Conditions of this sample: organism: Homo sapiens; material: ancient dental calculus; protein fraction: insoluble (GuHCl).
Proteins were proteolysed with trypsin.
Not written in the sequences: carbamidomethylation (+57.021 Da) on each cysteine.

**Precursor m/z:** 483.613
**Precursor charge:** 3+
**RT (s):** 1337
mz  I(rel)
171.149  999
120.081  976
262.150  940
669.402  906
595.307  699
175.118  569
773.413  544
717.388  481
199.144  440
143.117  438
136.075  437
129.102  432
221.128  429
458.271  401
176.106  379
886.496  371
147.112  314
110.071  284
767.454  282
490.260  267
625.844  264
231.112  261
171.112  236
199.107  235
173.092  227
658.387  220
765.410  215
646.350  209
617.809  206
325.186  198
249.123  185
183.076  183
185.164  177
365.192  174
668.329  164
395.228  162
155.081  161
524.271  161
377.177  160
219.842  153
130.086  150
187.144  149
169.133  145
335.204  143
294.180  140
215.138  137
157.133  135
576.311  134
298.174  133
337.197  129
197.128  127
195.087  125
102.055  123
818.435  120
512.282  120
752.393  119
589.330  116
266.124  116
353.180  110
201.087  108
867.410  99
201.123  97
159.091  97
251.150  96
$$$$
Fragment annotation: 175.118 = y1, 262.150 = y2, 458.271 = y4, 658.387 = y6, 773.413 = y7, 886.496 = y8, 512.282 = y9++, 576.311 = y11++, 625.844 = y12++, 199.144 = b2, 221.128 = y4-NH3++, 171.149 = a2, 266.124 = internal AGH, 298.174 = internal TVP, 365.192 = internal VAGH, 110.071 = imm H
Possible peptides:
1) VVVAGHLDTVPVSR	99%
Observed mass: 1447.817 Da
Order not shown by the fragments: A4-G5, T9-V10, P11-V12